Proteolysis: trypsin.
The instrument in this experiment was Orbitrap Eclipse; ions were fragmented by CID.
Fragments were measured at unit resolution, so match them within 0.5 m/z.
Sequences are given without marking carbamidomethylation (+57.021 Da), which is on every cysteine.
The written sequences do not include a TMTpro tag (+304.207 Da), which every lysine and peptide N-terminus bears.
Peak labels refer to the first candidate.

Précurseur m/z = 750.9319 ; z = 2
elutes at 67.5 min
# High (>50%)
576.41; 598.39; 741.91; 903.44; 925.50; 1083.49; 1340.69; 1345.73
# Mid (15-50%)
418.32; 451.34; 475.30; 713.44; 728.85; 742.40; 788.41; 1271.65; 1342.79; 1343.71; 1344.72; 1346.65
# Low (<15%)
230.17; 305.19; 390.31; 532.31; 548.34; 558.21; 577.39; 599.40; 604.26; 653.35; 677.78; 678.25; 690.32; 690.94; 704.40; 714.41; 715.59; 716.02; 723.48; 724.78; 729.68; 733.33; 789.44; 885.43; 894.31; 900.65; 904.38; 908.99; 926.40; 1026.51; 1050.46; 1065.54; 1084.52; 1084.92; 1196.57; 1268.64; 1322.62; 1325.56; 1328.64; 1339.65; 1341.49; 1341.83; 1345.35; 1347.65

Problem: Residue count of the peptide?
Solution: It has 8 residues.

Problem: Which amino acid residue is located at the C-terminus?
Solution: It is lysine (K).

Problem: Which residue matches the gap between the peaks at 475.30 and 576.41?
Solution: The distance between the peaks is 101.11, which fits the residue mass of threonine (T), 101.05.

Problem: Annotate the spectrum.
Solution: 390.31 [a1] | 418.32 [b1] | 451.34 [y1] | 475.30 [b2] | 548.34 [a3] | 558.21 [b3-H2O] | 576.41 [b3] | 577.39 [b3 13C] | 598.39 [y2] | 599.40 [y2 13C] | 713.44 [y3] | 714.41 [y3 13C] | 741.91 [prec-H2O²⁺] | 788.41 [b5] | 789.44 [b5 13C] | 885.43 [b6-H2O] | 903.44 [b6] | 904.38 [b6 13C] | 925.50 [y5] | 926.40 [y5 13C] | 1026.51 [y6] | 1050.46 [b7] | 1065.54 [y7-H2O] | 1083.49 [y7] | 1084.52 [y7 13C]

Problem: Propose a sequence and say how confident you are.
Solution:
1) LGTPDDFK (99%)

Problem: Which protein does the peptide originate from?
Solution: 1,4-alpha-glucan branching enzyme GlgB (glgB, A0A291QGH9), residues 437 to 444.